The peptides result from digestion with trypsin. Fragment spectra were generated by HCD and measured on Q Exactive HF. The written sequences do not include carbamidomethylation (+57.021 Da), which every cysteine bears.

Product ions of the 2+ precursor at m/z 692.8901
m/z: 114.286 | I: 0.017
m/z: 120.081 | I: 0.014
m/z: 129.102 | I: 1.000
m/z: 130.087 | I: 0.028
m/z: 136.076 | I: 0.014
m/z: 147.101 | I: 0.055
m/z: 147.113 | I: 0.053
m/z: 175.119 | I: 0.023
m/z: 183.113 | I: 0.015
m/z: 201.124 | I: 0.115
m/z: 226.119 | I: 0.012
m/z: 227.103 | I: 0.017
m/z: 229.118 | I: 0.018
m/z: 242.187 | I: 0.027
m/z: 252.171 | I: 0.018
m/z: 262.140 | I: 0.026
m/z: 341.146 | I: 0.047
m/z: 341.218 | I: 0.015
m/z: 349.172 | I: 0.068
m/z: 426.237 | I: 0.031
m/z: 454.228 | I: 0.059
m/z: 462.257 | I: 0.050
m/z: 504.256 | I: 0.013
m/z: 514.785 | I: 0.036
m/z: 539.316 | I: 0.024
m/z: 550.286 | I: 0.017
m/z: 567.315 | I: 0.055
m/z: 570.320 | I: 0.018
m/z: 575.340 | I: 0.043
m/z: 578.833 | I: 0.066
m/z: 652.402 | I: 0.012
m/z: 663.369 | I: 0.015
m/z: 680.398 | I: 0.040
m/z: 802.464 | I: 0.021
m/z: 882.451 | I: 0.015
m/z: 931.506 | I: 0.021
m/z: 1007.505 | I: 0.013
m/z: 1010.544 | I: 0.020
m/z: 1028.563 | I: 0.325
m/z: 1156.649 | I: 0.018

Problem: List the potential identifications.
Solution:
- DLKPENILLSDK (prob. 0.99)

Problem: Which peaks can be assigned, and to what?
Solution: 129.10 -> y1-H2O, 130.09 -> y1-NH3, 147.11 -> y1, 201.12 -> a2, 229.12 -> b2, 262.14 -> y2, 341.15 -> internal PEN, 341.22 -> internal NIL, 349.17 -> y3, 454.23 -> internal PENI, 462.26 -> y4, 514.79 -> y9++, 567.32 -> internal PENIL, 570.32 -> y10-NH3++, 575.34 -> y5, 578.83 -> y10++, 680.40 -> internal PENILL, 802.46 -> y7, 931.51 -> y8, 1010.54 -> y9-H2O, 1028.56 -> y9, 1156.65 -> y10